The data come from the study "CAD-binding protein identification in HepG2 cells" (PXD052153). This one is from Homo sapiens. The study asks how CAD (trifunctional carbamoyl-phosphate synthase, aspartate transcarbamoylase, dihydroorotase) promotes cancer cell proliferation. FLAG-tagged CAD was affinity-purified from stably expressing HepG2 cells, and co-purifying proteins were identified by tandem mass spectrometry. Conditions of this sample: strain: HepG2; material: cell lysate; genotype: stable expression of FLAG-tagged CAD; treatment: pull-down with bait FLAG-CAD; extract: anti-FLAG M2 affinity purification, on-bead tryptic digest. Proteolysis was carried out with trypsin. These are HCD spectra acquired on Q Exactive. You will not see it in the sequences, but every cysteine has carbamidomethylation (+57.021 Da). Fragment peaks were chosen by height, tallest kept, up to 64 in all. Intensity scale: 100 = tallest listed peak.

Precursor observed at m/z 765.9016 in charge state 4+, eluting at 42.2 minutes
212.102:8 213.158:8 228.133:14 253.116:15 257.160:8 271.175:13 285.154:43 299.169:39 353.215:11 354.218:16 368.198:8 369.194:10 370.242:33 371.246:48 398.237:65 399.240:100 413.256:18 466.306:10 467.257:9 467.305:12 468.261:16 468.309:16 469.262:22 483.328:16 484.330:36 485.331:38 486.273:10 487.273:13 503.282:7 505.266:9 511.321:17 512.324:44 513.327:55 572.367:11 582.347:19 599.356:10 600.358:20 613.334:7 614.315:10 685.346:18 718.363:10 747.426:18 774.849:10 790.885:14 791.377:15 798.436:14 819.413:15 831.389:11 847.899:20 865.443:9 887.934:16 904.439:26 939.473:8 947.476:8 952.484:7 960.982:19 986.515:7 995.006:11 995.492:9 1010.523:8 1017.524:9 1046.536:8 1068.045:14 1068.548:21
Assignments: none made
Call: not identified